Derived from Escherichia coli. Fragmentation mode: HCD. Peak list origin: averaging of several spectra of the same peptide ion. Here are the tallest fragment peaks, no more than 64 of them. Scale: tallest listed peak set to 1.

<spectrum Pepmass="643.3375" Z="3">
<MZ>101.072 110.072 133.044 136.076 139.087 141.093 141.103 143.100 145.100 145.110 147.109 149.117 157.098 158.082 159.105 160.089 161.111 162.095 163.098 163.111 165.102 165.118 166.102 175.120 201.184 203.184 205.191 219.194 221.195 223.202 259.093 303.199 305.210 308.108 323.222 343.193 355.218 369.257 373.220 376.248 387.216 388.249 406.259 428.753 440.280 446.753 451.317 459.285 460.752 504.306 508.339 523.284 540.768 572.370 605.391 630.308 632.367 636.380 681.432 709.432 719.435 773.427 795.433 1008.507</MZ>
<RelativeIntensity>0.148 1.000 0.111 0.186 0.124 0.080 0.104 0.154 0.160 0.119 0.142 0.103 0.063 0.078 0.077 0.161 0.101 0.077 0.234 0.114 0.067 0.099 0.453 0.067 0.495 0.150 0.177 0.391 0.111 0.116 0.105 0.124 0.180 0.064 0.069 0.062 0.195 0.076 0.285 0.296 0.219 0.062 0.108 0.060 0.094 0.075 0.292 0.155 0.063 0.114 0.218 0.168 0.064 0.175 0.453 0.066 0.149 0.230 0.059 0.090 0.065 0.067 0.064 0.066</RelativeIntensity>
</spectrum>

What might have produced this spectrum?
[iTRAQ8plex]-AM[Oxidation]LHFC[Carbamidomethyl]ENPGK[iTRAQ8plex] (firm)

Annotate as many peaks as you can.
- y1, 451.317
- y2, 508.339
- y3, 605.391
- y3^2, 303.199
- y4, 719.435
- y6, 1008.507
- b1, 376.248
- b2, 523.284
- b4, 773.427
- b4^2, 387.216
- b5^2, 460.752
- b6^2, 540.768
- b2-CH4SO, 459.285
- b3-CH4SO, 572.370
- b4-CH4SO, 709.432
- imm. H, 110.072
- imm. C(cam), 133.044
- tag ion, 305.210

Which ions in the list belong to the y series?
y1, y2, y3, y4 and y6.

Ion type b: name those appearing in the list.
b1, b2, b4, b5 and b6.

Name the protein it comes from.
Aerobic respiration control protein ArcA (arcA, P0A9Q1), residues 168 to 178.

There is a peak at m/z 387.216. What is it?
Assignment for m/z 387.216: b4^2, i.e. the first 4 residues (AMLH), charge 2+.